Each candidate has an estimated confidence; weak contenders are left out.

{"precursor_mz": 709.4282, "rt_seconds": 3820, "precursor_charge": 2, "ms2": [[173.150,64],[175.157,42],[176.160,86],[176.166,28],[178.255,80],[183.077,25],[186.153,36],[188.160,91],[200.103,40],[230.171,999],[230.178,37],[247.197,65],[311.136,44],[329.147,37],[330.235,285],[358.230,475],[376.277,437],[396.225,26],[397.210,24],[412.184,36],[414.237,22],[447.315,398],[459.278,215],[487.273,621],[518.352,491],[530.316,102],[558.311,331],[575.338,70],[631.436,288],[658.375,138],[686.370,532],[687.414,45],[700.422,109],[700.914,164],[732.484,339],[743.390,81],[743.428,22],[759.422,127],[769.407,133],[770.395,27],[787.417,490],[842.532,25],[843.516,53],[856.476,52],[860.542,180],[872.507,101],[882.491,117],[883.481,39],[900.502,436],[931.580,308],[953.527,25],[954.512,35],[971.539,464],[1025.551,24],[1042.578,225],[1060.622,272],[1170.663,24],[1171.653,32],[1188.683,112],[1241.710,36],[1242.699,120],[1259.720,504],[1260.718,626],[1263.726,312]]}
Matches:
  [+229.1629]-QEAQTLAAK[+229.1629] (confidence 99%)
Modifications: a TMT 6/10/11-plex tag on the N-terminus and a TMT 6/10/11-plex tag on K9
Chemical formula: C56[13C]8H110N14[15N]2O19
Precursor error: +5.4 ppm
Backbone bonds with an ion: 8 of 8
Source protein: Large ribosomal subunit protein bL9 (rplI, B8G0I9)
Protein's organism: Desulfitobacterium hafniense
Observed mass: 1416.842 Da
Explained peaks: internal AQ 200.103; tag ion 230.171; internal EAQ-H2O 311.136; internal EAQ 329.147; a1 330.235; b1 358.230; y1 376.277; internal AQTL 414.237; y2 447.315; a2 459.278; b2 487.273; y3 518.352; a3 530.316; b3 558.311; y4 631.436; a4 658.375; b4 686.370; prec-H2O^2+ 700.422; prec-NH3^2+ 700.914; y5 732.484; a5 759.422; b5-H2O 769.407; b5-NH3 770.395; b5 787.417; y6-H2O 842.532; y6-NH3 843.516; y6 860.542; a6 872.507; b6-H2O 882.491; b6-NH3 883.481; b6 900.502; y7 931.580; b7-H2O 953.527; b7-NH3 954.512; b7 971.539; b8-NH3 1025.551; b8 1042.578; y8 1060.622

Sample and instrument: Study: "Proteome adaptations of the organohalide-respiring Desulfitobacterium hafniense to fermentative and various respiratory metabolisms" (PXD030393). Organism: Desulfitobacterium hafniense DCB-2. Conditions of this sample: strain: DCB-2; material: cells; extract: OFF-Gel peptide fraction; fraction: 04. The proteins had been digested by trypsin. Measured on Orbitrap Fusion Lumos (HCD).